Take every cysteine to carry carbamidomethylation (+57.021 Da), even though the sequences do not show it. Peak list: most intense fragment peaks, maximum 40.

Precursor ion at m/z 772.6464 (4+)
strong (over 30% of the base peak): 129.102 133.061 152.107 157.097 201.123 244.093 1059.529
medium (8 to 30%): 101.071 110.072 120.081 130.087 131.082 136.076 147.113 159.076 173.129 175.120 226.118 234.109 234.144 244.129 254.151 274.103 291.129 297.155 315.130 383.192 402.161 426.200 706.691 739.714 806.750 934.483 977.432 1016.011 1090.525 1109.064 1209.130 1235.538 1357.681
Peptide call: GVSADQISIVSYGK(cr)EKPAVLGHDEAAYSK
Confidence: weak
Other contenders: GVSADQISIVSYGKEK(cr)PAVLGHDEAAYSK [very weak]
Measured neutral mass: 3086.556 Da
Annotated peaks (best match): 147.113: y1, 234.144: y2, 977.432: y9, 1090.525: y10, 1357.681: y13, 934.483: y17++, 1016.011: y18++, 1059.529: y19++, 706.691: y19+++, 1109.064: y20++, 739.714: y20+++, 1209.130: y22++, 157.097: b2, 244.129: b3, 130.087: y1-NH3, 226.118: b3-H2O, 297.155: b4-H2O, 129.102: a2, 131.082: internal SA-CO, 159.076: internal SA, 173.129: internal IS-CO, 201.123: internal IS, 244.093: internal DQ, 254.151: internal GK(cr), 274.103: internal SAD, 315.130: internal ADQ, 383.192: internal GK(cr)E, 402.161: internal SADQ, 101.071: immonium Q, 110.072: immonium H, 136.076: immonium Y

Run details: The sample is from Escherichia coli. The sample: material: whole-cell protein; genotype: wild type; extract: crotonyl-lysine peptide enrichment. The protein sample was treated with trypsin for digestion. These are HCD spectra acquired on Q Exactive.